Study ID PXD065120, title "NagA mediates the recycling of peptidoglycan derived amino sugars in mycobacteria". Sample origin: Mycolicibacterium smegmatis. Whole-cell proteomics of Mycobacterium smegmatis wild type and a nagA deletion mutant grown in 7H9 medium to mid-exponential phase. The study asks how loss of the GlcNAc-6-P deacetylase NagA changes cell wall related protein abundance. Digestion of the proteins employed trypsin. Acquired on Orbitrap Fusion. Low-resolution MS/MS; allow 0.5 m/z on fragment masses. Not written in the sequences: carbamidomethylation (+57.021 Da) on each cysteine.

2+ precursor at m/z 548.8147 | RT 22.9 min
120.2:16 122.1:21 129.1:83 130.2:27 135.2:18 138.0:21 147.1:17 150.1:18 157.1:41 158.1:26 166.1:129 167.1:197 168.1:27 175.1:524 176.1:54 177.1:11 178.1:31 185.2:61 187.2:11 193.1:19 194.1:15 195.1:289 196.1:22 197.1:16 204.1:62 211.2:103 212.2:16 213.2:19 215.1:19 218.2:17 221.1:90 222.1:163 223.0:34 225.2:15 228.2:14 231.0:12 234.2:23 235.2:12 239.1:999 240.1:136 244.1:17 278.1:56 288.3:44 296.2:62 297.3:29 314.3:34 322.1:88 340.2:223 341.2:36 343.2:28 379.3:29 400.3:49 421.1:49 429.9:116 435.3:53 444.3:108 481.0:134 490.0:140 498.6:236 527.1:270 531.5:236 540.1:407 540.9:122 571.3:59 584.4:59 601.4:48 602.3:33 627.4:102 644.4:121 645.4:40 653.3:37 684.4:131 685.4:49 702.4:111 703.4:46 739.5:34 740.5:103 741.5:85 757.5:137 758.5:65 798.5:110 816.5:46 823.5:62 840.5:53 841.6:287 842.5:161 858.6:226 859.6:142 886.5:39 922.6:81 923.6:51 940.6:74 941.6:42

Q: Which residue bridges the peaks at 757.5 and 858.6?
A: The gap is 101.1, which matches threonine (T), residue mass 101.0.

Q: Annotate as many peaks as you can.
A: 239.1 [b2]; 175.1 [y1]; 540.1 [precursor-18^2]; 841.6 [y7-17]; 498.6 [y8^2]; 858.6 [y7]; 340.2 [b3]; 842.5 [y7-17 13C]; 859.6 [y7 13C]; 757.5 [y6]; 644.4 [y5]; 429.9 [y7^2]; 444.3 [y3]; 211.2 [a2]; 740.5 [y6-17]; 627.4 [y5-17]; 221.1 [b2-18]; 322.1 [b3-18]; 922.6 [b8]; 758.5 [y6 13C]; 435.3 [b4-18]; 840.5 [y7-18]; 923.6 [b8 13C]; 157.1 [y1-18]; 645.4 [y5 13C]; 653.3 [b6]; 739.5 [y6-18]; 379.3 [y6^2]

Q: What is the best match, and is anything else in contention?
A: THTLAELRR
Chance of being right: 99%
Competing matches: none found

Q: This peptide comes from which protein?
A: Lysine--tRNA ligase (lysS1, I7FU37), residues 56 to 64; it is shared, with other genes numbering 1.

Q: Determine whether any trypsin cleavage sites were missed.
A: The peptide has 1, after R8.

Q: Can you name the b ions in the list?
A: b2, b3, b6 and b8.

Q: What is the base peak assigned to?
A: m/z 239.1 corresponds to b2, i.e. the first 2 residues (TH), charge 1+.